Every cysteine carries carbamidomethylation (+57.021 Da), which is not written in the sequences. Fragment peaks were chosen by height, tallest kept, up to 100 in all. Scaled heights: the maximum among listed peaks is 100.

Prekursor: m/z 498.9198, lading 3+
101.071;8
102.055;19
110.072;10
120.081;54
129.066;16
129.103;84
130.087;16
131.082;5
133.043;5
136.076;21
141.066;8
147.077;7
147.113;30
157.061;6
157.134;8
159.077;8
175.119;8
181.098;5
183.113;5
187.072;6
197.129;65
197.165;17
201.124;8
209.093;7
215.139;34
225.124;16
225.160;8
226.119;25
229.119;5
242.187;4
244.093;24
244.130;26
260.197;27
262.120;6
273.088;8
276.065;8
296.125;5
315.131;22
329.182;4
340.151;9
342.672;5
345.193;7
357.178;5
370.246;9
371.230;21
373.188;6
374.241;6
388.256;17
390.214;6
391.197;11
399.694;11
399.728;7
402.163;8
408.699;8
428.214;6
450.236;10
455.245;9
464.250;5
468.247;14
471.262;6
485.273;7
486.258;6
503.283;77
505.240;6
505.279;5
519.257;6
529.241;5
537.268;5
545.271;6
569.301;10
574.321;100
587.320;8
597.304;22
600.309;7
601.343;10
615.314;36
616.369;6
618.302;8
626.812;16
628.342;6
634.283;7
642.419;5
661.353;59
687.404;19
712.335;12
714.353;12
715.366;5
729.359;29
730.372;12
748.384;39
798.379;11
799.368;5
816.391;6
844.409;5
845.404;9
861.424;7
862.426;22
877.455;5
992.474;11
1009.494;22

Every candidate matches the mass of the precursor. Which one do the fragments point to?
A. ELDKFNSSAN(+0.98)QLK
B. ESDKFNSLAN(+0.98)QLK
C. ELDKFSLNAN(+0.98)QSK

ELDKFNSSAN(+0.98)QLK, choice A.

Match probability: 0.99
Interpreted peaks: 574.321 [y5]; 129.103 [y1-H2O]; 503.283 [y4]; 661.353 [y6]; 120.081 [imm(F)]; 748.384 [y7]; 615.314 [b5-H2O]; 215.139 [a2]; 147.113 [y1]; 729.359 [b6-H2O]; 260.197 [y2]; 244.130 [DK internal]; 244.093 [N(+0.98)Q internal]; 315.131 [AN(+0.98)Q internal]; 862.426 [y8]; 1009.494 [y9]; 371.230 [y3-NH3]; 102.055 [a1]; 388.256 [y3]; 130.087 [y1-NH3]; 225.124 [b2-H2O]; 626.812 [y11 2+]; 468.247 [b4-H2O]; 730.372 [y7-H2O]; 992.474 [b9]; 391.197 [DKF internal]; 569.301 [y10 2+]; 370.246 [y3-H2O]; 340.151 [b3-H2O]; 845.404 [y8-NH3]; 101.071 [imm(Q)]; 201.124 [LD-CO internal]; 141.066 [SA-H2O internal]; 408.699 [b7-H2O 2+]; 159.077 [SA internal]; 402.163 [SAN(+0.98)Q internal]; 485.273 [y4-H2O]; 486.258 [b4]; 187.072 [AN(+0.98) internal]; 428.214 [AN(+0.98)QL internal]; 816.391 [b7-H2O]; 262.120 [FN internal]; 390.214 [KFN internal]; 505.240 [DKFN internal]; 229.119 [LD internal]; 131.082 [SA-CO internal]; 357.178 [N(+0.98)QL internal]; 844.409 [y8-H2O]; 242.187 [y2-H2O]